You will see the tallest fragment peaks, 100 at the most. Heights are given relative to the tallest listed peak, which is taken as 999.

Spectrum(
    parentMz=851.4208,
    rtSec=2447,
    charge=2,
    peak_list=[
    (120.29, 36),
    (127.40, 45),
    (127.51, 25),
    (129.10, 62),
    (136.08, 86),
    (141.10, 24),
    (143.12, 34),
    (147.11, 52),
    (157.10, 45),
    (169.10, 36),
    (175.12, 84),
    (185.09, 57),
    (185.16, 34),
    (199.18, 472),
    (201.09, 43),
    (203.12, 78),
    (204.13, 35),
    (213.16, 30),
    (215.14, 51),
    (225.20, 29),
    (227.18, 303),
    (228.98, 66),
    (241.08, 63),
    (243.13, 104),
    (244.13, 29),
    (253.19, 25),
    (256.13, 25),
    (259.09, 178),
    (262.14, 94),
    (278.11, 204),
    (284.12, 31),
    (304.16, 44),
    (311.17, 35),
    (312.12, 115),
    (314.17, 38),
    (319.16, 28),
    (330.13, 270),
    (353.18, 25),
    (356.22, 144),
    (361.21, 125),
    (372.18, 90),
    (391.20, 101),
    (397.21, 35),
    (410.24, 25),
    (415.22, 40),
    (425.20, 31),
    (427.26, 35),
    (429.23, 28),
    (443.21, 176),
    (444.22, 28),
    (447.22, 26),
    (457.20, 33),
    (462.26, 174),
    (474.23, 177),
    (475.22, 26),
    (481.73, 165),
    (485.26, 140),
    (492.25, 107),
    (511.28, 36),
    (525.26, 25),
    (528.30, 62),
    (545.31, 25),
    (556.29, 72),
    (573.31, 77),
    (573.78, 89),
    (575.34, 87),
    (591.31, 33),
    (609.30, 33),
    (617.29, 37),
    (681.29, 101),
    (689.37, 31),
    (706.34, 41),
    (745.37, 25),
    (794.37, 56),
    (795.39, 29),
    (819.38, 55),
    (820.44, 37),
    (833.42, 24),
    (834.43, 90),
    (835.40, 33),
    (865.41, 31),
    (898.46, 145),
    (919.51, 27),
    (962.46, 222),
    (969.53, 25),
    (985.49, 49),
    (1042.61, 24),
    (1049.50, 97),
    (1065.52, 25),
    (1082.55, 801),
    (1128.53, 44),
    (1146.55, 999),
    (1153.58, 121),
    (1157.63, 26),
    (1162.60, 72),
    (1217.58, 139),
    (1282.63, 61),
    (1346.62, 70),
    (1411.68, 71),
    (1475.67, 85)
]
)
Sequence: LIEEAPSPAITM(+15.99)EER, probability 99%
Modifications: oxidation on M12
Chemical formula: C72H120N18O27S
Monoisotopic mass: 1700.8291 Da
Intensity explained: 60%
Cleavages seen: 11 of 14
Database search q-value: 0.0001
Measured neutral mass: 1700.827 Da
Ion assignments:
mz,ion
175.12,y1
304.16,y2
681.29,y5
794.37,y6
865.41,y7
962.46,y8
481.73,y8++
1049.50,y9
525.26,y9++
1146.55,y10
573.78,y10++
1217.58,y11
609.30,y11++
1346.62,y12
1475.67,y13
227.18,b2
356.22,b3
485.26,b4
556.29,b5
617.29,y5-CH4SO
898.46,y8-CH4SO
985.49,y9-CH4SO
1082.55,y10-CH4SO
1128.53,y10-H2O
1153.58,y11-CH4SO
1282.63,y12-CH4SO
199.18,a2
528.30,a5
256.13,internal APS
312.12,internal EEA-H2O
330.13,internal EEA
353.18,internal APSP
372.18,internal IEE
443.21,internal IEEA

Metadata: Sample conditions: organism: Metallosphaera javensis; material: whole cells; treatment: none (host monoculture). The digesting enzyme was trypsin. How were the spectra acquired? On Orbitrap Exploris 480, using HCD.